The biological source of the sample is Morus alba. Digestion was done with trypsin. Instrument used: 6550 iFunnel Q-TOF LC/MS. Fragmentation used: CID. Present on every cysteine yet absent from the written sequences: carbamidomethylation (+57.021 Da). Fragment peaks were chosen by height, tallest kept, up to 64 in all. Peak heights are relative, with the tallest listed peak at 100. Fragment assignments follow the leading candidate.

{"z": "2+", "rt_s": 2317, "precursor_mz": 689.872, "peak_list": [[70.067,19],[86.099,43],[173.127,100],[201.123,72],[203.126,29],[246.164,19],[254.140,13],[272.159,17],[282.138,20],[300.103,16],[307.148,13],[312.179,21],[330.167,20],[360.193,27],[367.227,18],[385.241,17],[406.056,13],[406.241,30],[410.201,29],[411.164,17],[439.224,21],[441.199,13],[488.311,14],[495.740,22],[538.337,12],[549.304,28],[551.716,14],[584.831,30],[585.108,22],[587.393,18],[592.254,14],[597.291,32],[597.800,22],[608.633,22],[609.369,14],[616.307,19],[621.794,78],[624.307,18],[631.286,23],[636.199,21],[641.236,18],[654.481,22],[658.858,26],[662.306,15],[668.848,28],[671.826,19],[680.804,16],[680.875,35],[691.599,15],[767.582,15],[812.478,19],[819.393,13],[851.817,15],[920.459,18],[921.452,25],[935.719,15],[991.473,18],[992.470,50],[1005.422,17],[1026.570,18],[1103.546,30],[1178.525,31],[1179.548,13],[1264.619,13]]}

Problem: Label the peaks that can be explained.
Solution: [(488.311, "y4"), (587.393, "y5 +V"), (406.241, "y7^2 +HS"), (1026.570, "y10 +GGT"), (549.304, "y11^2 +A"), (584.831, "y12^2 +A"), (282.138, "b3 +(-17.03)-QVA"), (410.201, "b5 +AG"), (680.875, "p-H2O^2"), (86.099, "immonium L/I")]

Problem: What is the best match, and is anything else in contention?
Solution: (-17.03)-QVAAGGTHSVVLTR [0.99]

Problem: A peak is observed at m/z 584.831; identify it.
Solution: The signal at m/z 584.831 corresponds to y12^2, namely the last 12 residues (AAGGTHSVVLTR), charge 2+.